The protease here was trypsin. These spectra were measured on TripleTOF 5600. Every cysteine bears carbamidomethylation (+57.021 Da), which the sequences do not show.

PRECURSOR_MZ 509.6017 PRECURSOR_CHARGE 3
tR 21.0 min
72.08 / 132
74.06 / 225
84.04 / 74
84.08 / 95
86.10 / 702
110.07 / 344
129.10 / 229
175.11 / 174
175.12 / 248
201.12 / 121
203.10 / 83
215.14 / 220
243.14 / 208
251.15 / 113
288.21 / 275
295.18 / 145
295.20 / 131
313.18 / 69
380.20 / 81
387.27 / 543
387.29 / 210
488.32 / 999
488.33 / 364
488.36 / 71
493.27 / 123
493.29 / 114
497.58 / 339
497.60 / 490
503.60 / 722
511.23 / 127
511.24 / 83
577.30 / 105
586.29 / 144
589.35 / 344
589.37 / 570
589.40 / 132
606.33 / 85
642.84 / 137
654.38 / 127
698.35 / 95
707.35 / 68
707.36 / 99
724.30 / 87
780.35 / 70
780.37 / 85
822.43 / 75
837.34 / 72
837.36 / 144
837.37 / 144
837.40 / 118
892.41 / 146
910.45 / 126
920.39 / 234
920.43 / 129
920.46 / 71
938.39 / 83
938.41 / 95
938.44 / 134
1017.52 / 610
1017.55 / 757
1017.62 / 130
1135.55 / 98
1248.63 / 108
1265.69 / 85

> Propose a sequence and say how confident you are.
IELHGDDGTTTVLR (0.90)

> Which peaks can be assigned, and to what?
72.08: imm(V), 84.04: imm(E-18), 86.10: imm(L/I), 110.07: imm(H), 175.12: y1, 215.14: a2, 243.14: b2, 251.15: int. LH, 288.21: y2, 295.18: y5^2+, 387.27: y3, 488.32: y4, 493.29: b4, 503.60: p-18^3+, 511.23: b10-18^2+, 586.29: y11^2+, 589.37: y5, 642.84: y12^2+, 698.35: y13-18^2+, 707.35: y13^2+, 780.35: b7, 837.37: b8, 938.41: b9

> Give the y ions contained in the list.
y1, y2, y3, y4, y5, y11, y12 and y13.

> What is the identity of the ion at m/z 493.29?
m/z 493.29 is identified as b4, representing the first 4 residues (IELH), charge 1+.